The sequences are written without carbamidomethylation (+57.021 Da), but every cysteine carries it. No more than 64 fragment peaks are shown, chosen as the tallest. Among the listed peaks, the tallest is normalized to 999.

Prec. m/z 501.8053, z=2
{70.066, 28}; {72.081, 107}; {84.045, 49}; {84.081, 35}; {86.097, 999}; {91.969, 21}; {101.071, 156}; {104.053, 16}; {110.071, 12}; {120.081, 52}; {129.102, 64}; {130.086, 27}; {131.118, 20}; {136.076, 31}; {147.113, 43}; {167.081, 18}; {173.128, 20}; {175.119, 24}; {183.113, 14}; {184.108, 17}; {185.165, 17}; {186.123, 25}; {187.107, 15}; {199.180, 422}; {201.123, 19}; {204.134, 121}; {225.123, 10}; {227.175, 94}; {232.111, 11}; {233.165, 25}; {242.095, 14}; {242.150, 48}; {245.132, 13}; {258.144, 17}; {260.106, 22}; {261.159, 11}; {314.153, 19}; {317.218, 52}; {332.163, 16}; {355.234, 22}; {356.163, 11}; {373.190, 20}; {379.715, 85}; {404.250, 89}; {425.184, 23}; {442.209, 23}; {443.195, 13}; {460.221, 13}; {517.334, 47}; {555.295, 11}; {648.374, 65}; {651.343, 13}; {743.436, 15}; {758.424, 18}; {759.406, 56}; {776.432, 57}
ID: LLQMLSLGK (confidence 99%)
Molecular formula: C45H83N11O12S | Calculated monoisotopic mass: 1001.5943 Da | Bonds covered: 7 of 8 | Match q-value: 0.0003 | Measured neutral mass: 1001.596 Da | Residues whose order the peaks leave open: none
Annotation: immonium L/I (86.097) | a2 (199.180) | immonium Q (101.071) | y2 (204.134) | b2 (227.175) | y4 (404.250) | y7-H2O++ (379.715) | y6 (648.374) | y1-H2O (129.102) | y7 (776.432) | y7-NH3 (759.406) | y3 (317.218) | immonium Q-NH3 (84.045) | int LQ (242.150) | y5 (517.334) | y1 (147.113) | immonium K-NH3 (84.081) | y1-NH3 (130.086) | y2-H2O (186.123) | int QM (260.106) | b3 (355.234) | int LS-CO (173.128) | int LQM (373.190) | int MLS-H2O (314.153) | int LS (201.123) | y7-H2O (758.424) | int SLG (258.144) | immonium M (104.053) | int MLS (332.163) | y2-NH3 (187.107) | int LS-H2O (183.113) | int QMLS (460.221) | int ML (245.132) | int QM-CO (232.111)

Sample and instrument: The sample was digested using trypsin. Mass spectrometer Q Exactive, fragmentation HCD.